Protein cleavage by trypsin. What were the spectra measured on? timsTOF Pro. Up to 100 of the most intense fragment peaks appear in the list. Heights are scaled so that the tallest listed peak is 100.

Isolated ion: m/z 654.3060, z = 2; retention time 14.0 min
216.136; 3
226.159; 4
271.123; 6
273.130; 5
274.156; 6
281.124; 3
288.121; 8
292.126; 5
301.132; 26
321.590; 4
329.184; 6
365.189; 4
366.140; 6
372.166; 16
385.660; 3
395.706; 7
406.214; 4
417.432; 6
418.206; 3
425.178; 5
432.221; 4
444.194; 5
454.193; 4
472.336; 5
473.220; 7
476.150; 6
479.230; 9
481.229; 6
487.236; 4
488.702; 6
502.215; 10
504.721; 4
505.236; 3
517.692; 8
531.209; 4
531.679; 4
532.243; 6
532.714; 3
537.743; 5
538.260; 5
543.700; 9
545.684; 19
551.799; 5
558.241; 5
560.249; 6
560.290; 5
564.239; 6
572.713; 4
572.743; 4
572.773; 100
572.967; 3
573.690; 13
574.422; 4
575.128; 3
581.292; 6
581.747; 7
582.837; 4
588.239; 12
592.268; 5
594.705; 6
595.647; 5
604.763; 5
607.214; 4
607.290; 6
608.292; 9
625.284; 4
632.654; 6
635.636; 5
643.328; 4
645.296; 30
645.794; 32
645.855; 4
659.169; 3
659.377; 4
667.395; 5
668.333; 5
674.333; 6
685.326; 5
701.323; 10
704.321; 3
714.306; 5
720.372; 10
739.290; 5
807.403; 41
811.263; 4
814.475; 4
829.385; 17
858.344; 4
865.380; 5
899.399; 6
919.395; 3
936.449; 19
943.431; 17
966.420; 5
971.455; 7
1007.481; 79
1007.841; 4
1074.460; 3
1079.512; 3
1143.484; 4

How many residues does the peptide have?
11 residues.

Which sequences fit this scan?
{"YHAESLQNMSK": "99%"}

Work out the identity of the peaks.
{"y10^2": 572.77, "y9": 1007.48, "y7": 807.40, "p-NH3^2": 645.79, "p-H2O^2": 645.30, "b2": 301.13, "y8": 936.45, "b7": 829.39, "b8": 943.43, "b3": 372.17, "b5": 588.24, "b6": 701.32, "y6": 720.37, "y4": 479.23, "AES internal": 288.12, "y5": 607.29, "SLQ internal": 329.18, "a5": 560.25, "a2": 273.13, "b9^2": 537.74, "HAES internal": 425.18, "LQNM internal": 487.24, "b10-NH3^2": 572.74, "b10-H2O": 1143.48, "y3": 365.19, "b9": 1074.46, "y2-H2O": 216.14}

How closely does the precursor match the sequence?
The computed m/z is 654.3061; the error is therefore -0.1 ppm.

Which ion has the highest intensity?
The annotation at m/z 572.773 is y10^2, which stands for the last 10 residues (HAESLQNMSK), charge 2+.

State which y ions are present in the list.
y3, y4, y5, y6, y7, y8, y9 and y10.

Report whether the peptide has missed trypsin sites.
Count: 0.